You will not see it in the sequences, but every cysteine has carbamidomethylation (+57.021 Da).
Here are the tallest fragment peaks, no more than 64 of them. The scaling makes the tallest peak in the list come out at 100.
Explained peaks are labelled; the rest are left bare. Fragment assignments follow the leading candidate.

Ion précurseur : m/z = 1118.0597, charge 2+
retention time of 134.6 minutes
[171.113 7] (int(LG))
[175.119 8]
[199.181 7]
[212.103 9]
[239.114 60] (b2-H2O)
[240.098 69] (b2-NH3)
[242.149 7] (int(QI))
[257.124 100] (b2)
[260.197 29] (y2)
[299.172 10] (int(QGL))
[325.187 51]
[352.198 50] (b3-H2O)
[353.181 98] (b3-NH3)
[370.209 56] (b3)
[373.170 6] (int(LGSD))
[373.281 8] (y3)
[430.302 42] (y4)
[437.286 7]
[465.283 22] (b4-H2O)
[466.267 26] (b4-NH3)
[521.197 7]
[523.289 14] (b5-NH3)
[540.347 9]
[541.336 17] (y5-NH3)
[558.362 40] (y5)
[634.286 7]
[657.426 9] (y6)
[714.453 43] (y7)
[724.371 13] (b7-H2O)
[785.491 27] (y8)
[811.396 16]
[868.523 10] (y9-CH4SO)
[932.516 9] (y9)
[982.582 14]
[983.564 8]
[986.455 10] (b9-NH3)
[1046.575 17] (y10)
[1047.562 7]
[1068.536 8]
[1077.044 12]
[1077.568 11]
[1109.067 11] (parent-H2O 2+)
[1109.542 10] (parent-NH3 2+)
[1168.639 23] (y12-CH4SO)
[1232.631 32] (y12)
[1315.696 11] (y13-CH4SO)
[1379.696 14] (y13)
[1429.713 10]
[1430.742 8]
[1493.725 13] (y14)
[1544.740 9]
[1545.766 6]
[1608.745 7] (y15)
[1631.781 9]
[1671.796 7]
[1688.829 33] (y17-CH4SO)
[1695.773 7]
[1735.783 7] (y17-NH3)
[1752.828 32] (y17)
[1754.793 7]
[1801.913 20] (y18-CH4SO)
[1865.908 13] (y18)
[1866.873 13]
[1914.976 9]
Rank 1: QQILGSDNFGENM(+15.99)AGVQGLLK
Assignment confidence: confident, 99%
Competing matches: nothing close
Mods: oxidation on M13
Calculated mass: 2234.1001 Da
Error: +2.1 ppm
Intensity explained: 79%
Backbone bonds with an ion: 16 of 20
From protein: Spectrin alpha chain (spc-1, Q21408)
Species: Caenorhabditis elegans

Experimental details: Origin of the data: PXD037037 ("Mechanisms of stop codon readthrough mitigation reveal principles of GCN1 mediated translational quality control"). The study covers Caenorhabditis elegans and Homo sapiens. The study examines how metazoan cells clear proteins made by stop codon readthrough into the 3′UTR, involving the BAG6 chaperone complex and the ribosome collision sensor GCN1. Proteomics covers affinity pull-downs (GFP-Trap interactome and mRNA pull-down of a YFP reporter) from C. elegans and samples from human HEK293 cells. Digest: trypsin. The mass spectrometer used was Q Exactive HF, with HCD as the fragmentation method.